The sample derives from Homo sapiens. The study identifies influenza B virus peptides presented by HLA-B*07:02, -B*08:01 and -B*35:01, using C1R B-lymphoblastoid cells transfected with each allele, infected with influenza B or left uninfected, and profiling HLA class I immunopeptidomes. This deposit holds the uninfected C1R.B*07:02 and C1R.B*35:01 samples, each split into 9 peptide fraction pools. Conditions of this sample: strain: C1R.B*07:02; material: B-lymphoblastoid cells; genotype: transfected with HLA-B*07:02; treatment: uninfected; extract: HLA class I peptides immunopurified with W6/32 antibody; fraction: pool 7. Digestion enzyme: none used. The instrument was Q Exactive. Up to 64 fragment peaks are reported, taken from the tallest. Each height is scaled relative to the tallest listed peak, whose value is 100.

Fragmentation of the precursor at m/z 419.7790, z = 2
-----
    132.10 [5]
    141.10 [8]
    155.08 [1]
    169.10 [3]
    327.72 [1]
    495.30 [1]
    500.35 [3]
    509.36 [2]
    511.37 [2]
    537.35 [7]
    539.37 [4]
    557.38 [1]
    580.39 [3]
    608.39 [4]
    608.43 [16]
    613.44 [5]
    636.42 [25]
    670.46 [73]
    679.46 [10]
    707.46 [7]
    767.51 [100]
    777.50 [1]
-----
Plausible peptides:
#1 APGLRLVL (confidence 95%)
Chemical formula: C39H71N11O9
Theoretical neutral mass: 837.5436 Da
Precursor mass error: -0.2 ppm
Explained intensity: 91%
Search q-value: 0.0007
Protein match: Kelch-like protein 42 (KLHL42, Q9P2K6)
Residues: 59-66
Species: Homo sapiens
Measured neutral mass: 837.543 Da
Explained peaks: 132.10 y1; 500.35 y4; 613.44 y5; 670.46 y6; 767.51 y7; 169.10 b2; 495.30 b5; 608.39 b6; 707.46 b7; 141.10 a2; 580.39 a6; 679.46 a7; 155.08 PG internal; 537.35 PGLRL internal; 636.42 PGLRLV internal